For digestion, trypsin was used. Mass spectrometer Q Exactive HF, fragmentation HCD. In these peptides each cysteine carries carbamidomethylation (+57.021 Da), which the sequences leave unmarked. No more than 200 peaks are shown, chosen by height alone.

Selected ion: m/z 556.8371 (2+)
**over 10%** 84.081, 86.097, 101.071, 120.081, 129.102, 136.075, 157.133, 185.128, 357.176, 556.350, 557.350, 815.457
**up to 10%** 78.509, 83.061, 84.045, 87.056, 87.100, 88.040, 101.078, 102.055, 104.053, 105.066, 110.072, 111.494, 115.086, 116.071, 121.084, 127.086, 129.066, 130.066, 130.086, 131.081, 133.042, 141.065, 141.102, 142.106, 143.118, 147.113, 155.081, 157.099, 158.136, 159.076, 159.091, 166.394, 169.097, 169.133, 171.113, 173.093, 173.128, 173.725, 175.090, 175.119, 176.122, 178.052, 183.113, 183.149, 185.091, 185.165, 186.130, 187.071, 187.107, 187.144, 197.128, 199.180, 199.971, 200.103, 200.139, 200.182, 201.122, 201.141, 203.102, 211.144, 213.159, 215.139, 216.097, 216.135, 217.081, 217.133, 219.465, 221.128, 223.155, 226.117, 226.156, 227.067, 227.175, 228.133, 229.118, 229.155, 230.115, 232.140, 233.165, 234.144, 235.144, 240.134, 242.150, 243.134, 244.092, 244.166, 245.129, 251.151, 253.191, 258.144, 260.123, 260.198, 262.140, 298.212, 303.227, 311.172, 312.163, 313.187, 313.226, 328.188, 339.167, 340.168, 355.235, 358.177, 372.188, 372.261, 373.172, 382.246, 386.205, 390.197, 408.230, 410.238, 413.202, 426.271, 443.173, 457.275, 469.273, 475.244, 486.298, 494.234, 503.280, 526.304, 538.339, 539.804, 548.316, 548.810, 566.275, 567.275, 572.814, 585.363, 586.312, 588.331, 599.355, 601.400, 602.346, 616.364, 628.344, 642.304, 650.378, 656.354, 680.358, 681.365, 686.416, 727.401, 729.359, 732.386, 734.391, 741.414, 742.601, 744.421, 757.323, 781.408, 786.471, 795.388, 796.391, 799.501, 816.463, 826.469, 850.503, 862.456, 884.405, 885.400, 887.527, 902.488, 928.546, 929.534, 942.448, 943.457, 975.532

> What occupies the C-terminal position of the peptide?
Lysine (K).

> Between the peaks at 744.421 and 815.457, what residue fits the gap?
Gap: 71.036 | Match: alanine (A) | Residue mass: 71.037

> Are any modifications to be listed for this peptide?
No modification to report.

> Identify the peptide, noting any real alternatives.
ALLAQLIQDK [high]

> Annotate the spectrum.
y(1)+	147.113
y(2)+	262.140
y(3)+	390.197
y(4)+	503.280
y(5)+	616.364
y(6)+	744.421
y(7)+	815.457
y(7)++	408.230
y(8)+	928.546
b(2)+	185.128
b(3)+	298.212
y(1)-H2O+	129.102
y(1)-NH3+	130.086
y(3)-H2O+	372.188
y(3)-NH3+	373.172
y(6)-NH3+	727.401
a(2)+	157.133
p-NH3++	548.316
internal-LAQ	313.187
internal-QLI	355.235
internal-IQD	357.176
internal-LLAQ	426.271
imm. Q-NH3	84.045
imm. K-NH3	84.081
imm. L/I	86.097
imm. D	88.040
imm. Q	101.071
imm. L/I isotope	87.100
a(2)+ isotope	158.136
b(2)+ isotope	186.130
internal-IQD isotope	358.177
y(7)+ isotope	816.463

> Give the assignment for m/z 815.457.
The peak at m/z 815.457 is assigned to y(7)+, which represents the last 7 residues (AQLIQDK), charge 1+.